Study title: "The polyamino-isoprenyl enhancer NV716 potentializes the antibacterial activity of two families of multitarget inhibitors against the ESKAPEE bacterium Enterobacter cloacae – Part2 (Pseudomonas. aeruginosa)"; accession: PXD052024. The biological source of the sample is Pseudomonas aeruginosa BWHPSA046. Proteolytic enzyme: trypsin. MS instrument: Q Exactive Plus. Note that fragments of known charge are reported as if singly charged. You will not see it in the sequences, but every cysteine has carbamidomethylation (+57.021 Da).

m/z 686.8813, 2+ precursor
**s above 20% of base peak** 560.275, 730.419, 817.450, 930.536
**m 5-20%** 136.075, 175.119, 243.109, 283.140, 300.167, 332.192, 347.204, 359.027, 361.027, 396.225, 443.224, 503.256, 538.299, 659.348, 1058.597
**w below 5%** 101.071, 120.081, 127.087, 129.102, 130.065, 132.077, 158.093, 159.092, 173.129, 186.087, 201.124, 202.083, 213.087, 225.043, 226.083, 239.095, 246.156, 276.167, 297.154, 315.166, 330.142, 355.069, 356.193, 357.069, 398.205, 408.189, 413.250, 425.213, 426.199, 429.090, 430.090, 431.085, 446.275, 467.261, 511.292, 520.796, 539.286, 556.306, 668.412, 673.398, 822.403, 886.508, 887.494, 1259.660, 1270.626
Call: LSNQISGLNVATR, probability 0.99
Formula: C57H101N19O20
Theoretical neutral mass: 1371.7470 Da
Share of listed intensity explained: 59%
Cleavages seen: 11 of 12
Species: Pseudomonas aeruginosa
Residues the ladder does not order: L8-N9
Ions assigned: 101.071 (imm. Q), 158.093 (y1-NH3), 173.129 (a2), 175.119 (y1), 201.124 (b2), 202.083 (SN internal), 243.109 (NQ internal), 276.167 (y2), 297.154 (b3-H2O), 315.166 (b3), 330.142 (SNQ internal), 347.204 (y3), 356.193 (NQI internal), 425.213 (b4-H2O), 426.199 (b4-NH3), 443.224 (b4), 446.275 (y4), 520.796 (y10-H2O 2+), 538.299 (b5-H2O), 539.286 (b5-NH3), 556.306 (b5), 673.398 (y6), 730.419 (y7), 817.450 (y8), 930.536 (y9), 1058.597 (y10), 1259.660 (y12)